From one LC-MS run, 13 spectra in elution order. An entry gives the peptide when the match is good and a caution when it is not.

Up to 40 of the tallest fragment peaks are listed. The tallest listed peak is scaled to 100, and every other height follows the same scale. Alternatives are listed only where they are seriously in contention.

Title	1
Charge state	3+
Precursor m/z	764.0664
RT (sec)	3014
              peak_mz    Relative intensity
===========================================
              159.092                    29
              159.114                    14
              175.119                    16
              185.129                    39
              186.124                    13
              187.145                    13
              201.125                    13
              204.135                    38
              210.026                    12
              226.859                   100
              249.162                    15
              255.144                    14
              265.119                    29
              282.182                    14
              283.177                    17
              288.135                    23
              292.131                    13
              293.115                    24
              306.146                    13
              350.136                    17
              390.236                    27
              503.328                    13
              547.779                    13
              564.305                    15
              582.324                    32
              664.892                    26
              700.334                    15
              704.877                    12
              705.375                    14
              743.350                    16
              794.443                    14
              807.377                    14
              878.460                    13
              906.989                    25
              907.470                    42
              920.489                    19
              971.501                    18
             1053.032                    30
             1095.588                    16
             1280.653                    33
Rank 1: ALYEGFTVKGEGDKYQLSVGK via the M+1 peak (very strong)
Formula: C104H161N25O33 | Bond coverage: 8 of 20 | Protein match: Fibrinogen beta chain (FGB, F6PH38) | Organism: Equus caballus | Precursor neutral mass: 2289.177 Da (M+1 peak) | Residues the ladder does not order: A1-L2, G5-V8, G10-K14, Y15-L17, S18-V19, G20-K21
What each peak is: 185.13 (b2), 186.12 (y2-H2O), 204.14 (y2), 288.14 (int GFT-H2O), 306.15 (int GFT), 350.14 (int YEG), 390.24 (y4), 704.88 (y13++), 705.38 (y13++ iso1), 794.44 (y7), 906.99 (y17++), 971.50 (y18++), 1053.03 (y19++), 1280.65 (y12)

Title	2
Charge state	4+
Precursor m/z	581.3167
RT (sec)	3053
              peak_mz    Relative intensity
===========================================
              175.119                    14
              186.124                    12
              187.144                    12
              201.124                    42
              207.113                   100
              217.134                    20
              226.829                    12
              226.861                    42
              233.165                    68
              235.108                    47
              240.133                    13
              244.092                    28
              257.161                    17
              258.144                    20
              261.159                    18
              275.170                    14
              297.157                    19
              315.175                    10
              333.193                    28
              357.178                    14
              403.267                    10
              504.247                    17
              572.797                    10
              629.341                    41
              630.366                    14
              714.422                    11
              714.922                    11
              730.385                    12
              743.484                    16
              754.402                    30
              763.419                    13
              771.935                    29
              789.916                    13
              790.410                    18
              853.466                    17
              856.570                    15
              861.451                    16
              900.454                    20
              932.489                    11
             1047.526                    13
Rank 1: FLQDIYN(deam)SNNQKIINLKQK (moderate) / FLQDIYNSNN(deam)QKIINLKQK (very weak) / FLQDIYNSN(deam)NQKIINLKQK (very weak)
Protein match: Fibrinogen gamma chain (FGG, F6W2Y1) | Organism: Equus caballus | Precursor neutral mass: 2321.238 Da
What each peak is under the best match: 233.17 (a2), 257.16 (y2-H2O), 258.14 (y2-NH3), 261.16 (b2), 275.17 (y2), 357.18 (int LQD), 403.27 (y3), 504.25 (b4), 714.42 (y12++), 714.92 (y12++ iso1), 743.48 (y6), 763.42 (y13-NH3++), 771.94 (y13++), 853.47 (y14++), 856.57 (y7)

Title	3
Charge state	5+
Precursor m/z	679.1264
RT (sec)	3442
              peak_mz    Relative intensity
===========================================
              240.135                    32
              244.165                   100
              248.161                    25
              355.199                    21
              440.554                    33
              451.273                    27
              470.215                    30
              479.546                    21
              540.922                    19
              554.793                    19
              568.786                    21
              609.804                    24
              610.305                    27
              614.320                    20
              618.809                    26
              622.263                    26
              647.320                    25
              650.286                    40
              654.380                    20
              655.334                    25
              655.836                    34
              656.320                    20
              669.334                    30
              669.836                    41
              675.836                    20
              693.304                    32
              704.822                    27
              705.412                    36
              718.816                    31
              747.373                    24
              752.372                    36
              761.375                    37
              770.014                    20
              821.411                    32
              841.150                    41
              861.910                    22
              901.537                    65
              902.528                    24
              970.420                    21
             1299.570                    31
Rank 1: GRPGPRPWC(cam)ATTPSFEQDQRWAYC(cam)LEPK via the M+1 peak (weak)
Precursor neutral mass: 3390.596 Da (M+1 peak)
What each peak is: 244.17 (y2), 355.20 (y3-H2O), 609.80 (b11-H2O++), 610.31 (b11-H2O++ iso1), 618.81 (b11++), 669.33 (b12++), 669.84 (b12++ iso1), 675.84 (y10++), 752.37 (b14-H2O++), 761.38 (b14++), 861.91 (y13++)

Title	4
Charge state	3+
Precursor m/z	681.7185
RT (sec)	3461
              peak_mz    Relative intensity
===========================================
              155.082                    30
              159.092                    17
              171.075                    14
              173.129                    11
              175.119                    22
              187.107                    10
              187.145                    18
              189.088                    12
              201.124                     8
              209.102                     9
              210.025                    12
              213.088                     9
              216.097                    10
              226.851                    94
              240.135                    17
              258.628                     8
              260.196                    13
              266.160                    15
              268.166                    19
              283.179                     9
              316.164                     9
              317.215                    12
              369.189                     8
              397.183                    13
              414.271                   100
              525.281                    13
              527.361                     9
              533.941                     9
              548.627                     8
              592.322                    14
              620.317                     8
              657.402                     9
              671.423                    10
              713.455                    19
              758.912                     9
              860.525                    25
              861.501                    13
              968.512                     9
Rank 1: STAHKWKETLFSVIPGLK via the M+1 peak (very strong)
Formula: C96H152N24O25 | Bond coverage: 10 of 17 | Protein match: Inter-alpha-trypsin inhibitor heavy chain 4 (ITIH4, A0A3Q2H3F6) | Organism: Equus caballus | Precursor neutral mass: 2042.134 Da (M+1 peak) | Residues the ladder does not order: S1-T2, A3-H4, W6-E8, T9-L10, S12-V13, L17-K18
What each peak is: 155.08 (int PG), 159.09 (immonium W), 171.08 (b2-H2O), 187.11 (int SV), 189.09 (b2), 209.10 (int AH), 260.20 (y2), 266.16 (int HK), 268.17 (int IPG), 317.22 (y3), 369.19 (a4), 397.18 (b4), 414.27 (y4), 525.28 (b5), 527.36 (y5), 657.40 (y12-H2O++), 713.46 (y7), 860.53 (y8), 968.51 (b8)

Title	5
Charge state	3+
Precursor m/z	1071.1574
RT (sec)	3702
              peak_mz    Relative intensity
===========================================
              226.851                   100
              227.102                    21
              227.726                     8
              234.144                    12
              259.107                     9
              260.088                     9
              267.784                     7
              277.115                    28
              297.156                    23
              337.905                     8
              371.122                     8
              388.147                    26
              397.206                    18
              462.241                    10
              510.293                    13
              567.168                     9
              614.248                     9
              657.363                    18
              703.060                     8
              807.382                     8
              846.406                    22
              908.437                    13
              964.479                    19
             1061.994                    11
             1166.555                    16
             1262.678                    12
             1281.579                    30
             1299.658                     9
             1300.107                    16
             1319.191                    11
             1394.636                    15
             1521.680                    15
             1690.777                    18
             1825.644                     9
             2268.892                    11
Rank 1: SN(deam)GQPEPETKYSTTPAQLDSDGSYFLYSK (strong)
Formula: C141H207N33O53 | Precursor error: -0.4 ppm | Bond coverage: 12 of 28 | Precursor neutral mass: 3210.450 Da | Residues the ladder does not order: S1-G3, P5-E6, P7-T14, P15-Q17, S20-D21, G22-Y24, S28-K29
What each peak is: 234.14 (y2), 260.09 (b3), 297.16 (int PAQ), 371.12 (b4-NH3), 388.15 (b4), 397.21 (y3), 510.29 (y4), 614.25 (b6), 657.36 (y5), 964.48 (y8), 1166.56 (y10), 1281.58 (y11), 1394.64 (y12), 1521.68 (b14), 1690.78 (y15)

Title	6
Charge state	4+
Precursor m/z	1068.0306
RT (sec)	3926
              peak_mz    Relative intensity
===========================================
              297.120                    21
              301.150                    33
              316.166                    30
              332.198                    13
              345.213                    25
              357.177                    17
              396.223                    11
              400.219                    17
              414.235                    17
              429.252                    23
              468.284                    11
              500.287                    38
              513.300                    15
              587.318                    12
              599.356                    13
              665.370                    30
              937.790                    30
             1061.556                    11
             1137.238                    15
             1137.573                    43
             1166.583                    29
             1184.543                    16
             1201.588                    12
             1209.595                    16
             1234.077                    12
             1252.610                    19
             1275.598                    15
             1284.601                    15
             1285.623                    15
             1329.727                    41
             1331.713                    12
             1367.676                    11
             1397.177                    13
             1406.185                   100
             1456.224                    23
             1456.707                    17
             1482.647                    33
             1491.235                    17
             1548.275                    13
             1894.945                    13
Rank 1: VSVNLEESPAFLAVPGEKEQGSHC(cam)ISGN(deam)GRQTVSWAVTPK via the M+2 peak (weak)
Precursor neutral mass: 4268.093 Da (M+2 peak)
What each peak is: 301.15 (int SVN), 316.17 (int PAF), 332.20 (int AFL), 345.21 (y3), 357.18 (int NLE), 400.22 (b4), 414.24 (int SVNL), 429.25 (int PAFL), 500.29 (int PAFLA), 513.30 (b5), 599.36 (int PAFLAV), 665.37 (y12++), 937.79 (y26+++), 1137.24 (y32+++), 1137.57 (y32+++ iso1), 1329.73 (y12), 1397.18 (y26-H2O++), 1406.19 (y26++), 1491.24 (y28++)

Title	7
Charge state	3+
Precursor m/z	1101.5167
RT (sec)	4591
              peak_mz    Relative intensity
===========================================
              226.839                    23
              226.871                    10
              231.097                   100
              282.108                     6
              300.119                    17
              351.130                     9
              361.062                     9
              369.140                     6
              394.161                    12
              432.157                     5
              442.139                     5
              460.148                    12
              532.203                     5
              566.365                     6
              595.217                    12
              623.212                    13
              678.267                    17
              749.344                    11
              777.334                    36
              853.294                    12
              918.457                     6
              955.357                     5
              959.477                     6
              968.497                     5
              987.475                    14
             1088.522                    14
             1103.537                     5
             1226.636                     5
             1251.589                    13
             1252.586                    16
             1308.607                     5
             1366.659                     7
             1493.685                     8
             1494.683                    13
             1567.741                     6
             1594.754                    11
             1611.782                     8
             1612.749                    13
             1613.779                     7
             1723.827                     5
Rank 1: C(cam)YTN(-nh3)RVPLTYGGQTKIVETALTPDSC(cam)YPD (very weak)
Precursor neutral mass: 3301.528 Da
What each peak is: 231.10 (y2), 282.11 (int PDS-H2O), 300.12 (int PDS), 394.16 (y3), 460.15 (int PDSC(cam)), 623.21 (y5-H2O), 678.27 (b5), 749.34 (a6), 777.33 (b6), 853.29 (y7), 918.46 (b16++), 959.48 (b17-NH3++), 987.48 (b8), 1088.52 (b9), 1251.59 (b10), 1252.59 (b10 iso1), 1308.61 (b11), 1366.66 (b25-NH3++), 1493.69 (b13), 1494.68 (b13 iso1), 1594.75 (b14)

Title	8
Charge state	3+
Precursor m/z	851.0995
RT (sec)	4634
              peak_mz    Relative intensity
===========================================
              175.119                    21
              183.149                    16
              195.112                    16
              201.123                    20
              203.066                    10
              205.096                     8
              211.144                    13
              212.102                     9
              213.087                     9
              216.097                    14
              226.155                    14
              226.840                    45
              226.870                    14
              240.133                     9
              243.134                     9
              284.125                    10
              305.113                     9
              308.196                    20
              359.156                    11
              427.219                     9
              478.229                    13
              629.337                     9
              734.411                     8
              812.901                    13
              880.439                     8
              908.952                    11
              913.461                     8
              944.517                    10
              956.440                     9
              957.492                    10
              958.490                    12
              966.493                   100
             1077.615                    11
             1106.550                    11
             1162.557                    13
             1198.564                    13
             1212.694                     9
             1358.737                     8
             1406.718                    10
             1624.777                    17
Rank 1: SDVGFLPPLPTLDLEEKC(cam)QTYK via the M+1 peak (strong)
Formula: C115H180N26O37S | Bond coverage: 6 of 21 | Protein match: Afamin (AFM, F7B3I5) | Organism: Equus caballus | Precursor neutral mass: 2550.277 Da (M+1 peak) | Residues the ladder does not order: S1-D2, V3-G4, F5-L6, P7-L9, P10-D13, L14-E15, E16-K22
What each peak is: 203.07 (b2), 284.13 (b3-H2O), 308.20 (int LPP), 359.16 (b4), 427.22 (int PTLD), 812.90 (y13++), 908.95 (y15-H2O++), 956.44 (y7), 957.49 (y16-H2O++), 966.49 (y16++), 1198.56 (y9), 1624.78 (y13)

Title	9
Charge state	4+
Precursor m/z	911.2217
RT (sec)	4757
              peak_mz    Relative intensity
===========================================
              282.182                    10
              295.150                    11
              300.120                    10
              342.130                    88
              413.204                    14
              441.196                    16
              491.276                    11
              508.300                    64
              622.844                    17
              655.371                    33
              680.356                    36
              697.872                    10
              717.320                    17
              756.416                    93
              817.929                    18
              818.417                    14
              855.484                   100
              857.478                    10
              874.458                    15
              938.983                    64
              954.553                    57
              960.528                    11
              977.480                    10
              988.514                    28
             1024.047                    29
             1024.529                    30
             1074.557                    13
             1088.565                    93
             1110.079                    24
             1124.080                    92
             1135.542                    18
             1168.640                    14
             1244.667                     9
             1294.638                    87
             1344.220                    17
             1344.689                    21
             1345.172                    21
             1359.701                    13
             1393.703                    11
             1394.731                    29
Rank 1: GVTFLLRREGDDQFLEVAEAPEDVVVTFPVHR via the M+1 peak (very strong)
Formula: C164H254N44O50 | Bond coverage: 16 of 31 | Protein match: Alpha-1-B glycoprotein (A1BG, F6VJR6) | Organism: Equus caballus | Precursor neutral mass: 3640.858 Da (M+1 peak) | Residues the ladder does not order: G1-D11, Q13-F14, P21-E22, P29-R32
What each peak is: 295.15 (y2-NH3), 342.13 (int PED), 441.20 (int PEDV), 491.28 (y4-NH3), 508.30 (y4), 622.84 (b11++), 655.37 (y5), 680.36 (b12++), 697.87 (y12++), 756.42 (y6), 817.93 (b14++), 855.48 (y7), 874.46 (b15++), 938.98 (b16++), 954.55 (y8), 988.51 (b17++), 1024.05 (b18++), 1088.57 (b19++), 1124.08 (b20++), 1168.64 (y10), 1244.67 (b11), 1294.64 (b23++), 1359.70 (b12), 1393.70 (b25++), 1394.73 (y12)

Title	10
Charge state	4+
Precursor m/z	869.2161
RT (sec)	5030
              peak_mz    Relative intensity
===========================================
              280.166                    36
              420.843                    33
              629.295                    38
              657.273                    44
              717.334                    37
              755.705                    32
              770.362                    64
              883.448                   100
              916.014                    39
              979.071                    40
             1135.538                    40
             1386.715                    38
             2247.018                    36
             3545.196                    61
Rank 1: HEFGWILPTVMGFPLSEGKLDQKTATSLLQK via the M+2 peak (weak)
Precursor neutral mass: 3472.835 Da (M+2 peak)
What each peak is: 657.27 (b5), 770.36 (b6), 883.45 (b7), 979.07 (y18++)

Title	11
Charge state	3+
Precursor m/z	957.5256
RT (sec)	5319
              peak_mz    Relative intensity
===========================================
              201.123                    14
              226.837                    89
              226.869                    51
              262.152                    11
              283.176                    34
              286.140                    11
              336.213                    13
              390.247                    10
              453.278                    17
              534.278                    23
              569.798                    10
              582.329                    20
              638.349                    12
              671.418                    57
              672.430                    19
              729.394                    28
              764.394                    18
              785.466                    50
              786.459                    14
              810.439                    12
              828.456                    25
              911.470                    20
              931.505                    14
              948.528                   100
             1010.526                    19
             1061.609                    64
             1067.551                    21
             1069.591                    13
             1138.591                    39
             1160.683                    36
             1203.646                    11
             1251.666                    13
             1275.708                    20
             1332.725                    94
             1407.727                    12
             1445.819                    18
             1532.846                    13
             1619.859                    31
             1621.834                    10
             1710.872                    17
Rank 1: LSLSPPAIEDLLLSSN(deam)ASLTC(cam)TLRGLK (weak) / LSLSPPAIEDLLLSSNASLTC(cam)TLRGLK via the M+1 peak (very weak)
Precursor neutral mass: 2869.555 Da
What each peak is under the best match: 201.12 (b2), 931.51 (y8-NH3), 948.53 (y8), 1061.61 (y9), 1138.59 (y21++), 1621.83 (y15)

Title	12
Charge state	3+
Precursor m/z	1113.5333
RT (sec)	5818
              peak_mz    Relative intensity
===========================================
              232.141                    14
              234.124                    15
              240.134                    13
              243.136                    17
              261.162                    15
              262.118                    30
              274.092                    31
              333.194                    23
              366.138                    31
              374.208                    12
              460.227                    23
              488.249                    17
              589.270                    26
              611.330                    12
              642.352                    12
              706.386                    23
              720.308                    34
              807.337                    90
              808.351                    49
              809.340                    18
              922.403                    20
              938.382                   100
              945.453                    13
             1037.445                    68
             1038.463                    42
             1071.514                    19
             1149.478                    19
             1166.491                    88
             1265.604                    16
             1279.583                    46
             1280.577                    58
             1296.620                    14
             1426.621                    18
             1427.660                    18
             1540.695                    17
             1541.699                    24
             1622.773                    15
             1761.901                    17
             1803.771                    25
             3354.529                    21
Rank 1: GKFPLYNLGFGQNVDFNFLEVMSMENNGR via the M+1 peak (strong)
Formula: C150H221N39O44S2 | Bond coverage: 13 of 28 | Protein match: Inter-alpha-trypsin inhibitor heavy chain H1 (ITIH1, A0A9L0S1S1) | Organism: Equus caballus | Precursor neutral mass: 3337.578 Da (M+1 peak) | Residues the ladder does not order: G1-F3, P4-Y6, N7-F16, G28-R29
What each peak is: 232.14 (y2), 234.12 (int FN-CO), 243.14 (int LE), 261.16 (int FL), 262.12 (int FN), 333.19 (b3), 374.21 (int PLY), 460.23 (y4), 488.25 (int PLYN), 589.27 (y5), 706.39 (b6), 720.31 (y6), 807.34 (y7), 938.38 (y8), 1037.45 (y9), 1149.48 (y10-NH3), 1166.49 (y10), 1279.58 (y11), 1280.58 (y11 iso1), 1426.62 (y12), 1540.70 (y13), 1541.70 (y13 iso1)

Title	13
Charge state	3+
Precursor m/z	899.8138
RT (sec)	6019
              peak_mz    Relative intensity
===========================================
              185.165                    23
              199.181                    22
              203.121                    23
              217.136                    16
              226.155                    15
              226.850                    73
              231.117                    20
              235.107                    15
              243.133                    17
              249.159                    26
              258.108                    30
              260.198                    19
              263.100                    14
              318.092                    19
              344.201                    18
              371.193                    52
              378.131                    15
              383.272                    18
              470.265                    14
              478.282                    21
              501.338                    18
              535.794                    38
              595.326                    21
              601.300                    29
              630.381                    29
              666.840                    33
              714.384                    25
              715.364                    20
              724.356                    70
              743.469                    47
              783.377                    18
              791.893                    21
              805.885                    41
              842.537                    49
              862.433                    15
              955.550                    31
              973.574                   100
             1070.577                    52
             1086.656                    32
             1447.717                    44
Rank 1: LLRKELSDDFDDYIMVIEQIIK via the M+1 peak (very strong)
Formula: C122H198N28O38S | Bond coverage: 12 of 21 | Protein match: Complement C3 (C3, A0A9L0RG95) | Organism: Equus caballus | Precursor neutral mass: 2696.420 Da (M+1 peak) | Residues the ladder does not order: L1-R3, K4-D8, F10-D11, Q19-I20, I21-K22
What each peak is: 199.18 (a2), 203.12 (int MV-CO), 231.12 (int MV), 235.11 (int DF-CO), 243.13 (int EL), 258.11 (int EQ), 260.20 (y2), 263.10 (int DF), 318.09 (int SDD), 344.20 (int IMV), 371.19 (int IEQ), 378.13 (int DDF), 383.27 (b3), 478.28 (b8++), 501.34 (y4), 535.79 (b9++), 630.38 (y5), 666.84 (b11++), 724.36 (b12++), 743.47 (y6), 805.89 (b13++), 842.54 (y7), 862.43 (b14++), 955.55 (b8), 973.57 (y8), 1070.58 (b9), 1086.66 (y9), 1447.72 (b12)

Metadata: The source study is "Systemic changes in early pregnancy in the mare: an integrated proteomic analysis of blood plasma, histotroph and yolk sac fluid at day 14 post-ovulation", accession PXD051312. The sample is from Equus caballus. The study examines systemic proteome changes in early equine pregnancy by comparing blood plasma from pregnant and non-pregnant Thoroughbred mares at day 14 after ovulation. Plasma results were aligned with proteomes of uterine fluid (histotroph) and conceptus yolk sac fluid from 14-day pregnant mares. Plasma lysed in Na2CO3 with inhibitors, sonicated, urea/thiourea denatured, reduced (DTT), alkylated (iodoacetamide), Lys-C/trypsin digested, lipids precipitated with formic acid, desalted; processed in batches of 12; LC-MS/MS on Orbitrap (Exactive Plus / Exploris 480). Experimental condition: health: non-pregnant; time: day 14 post-ovulation. Proteolysis: trypsin. Frag. method: HCD.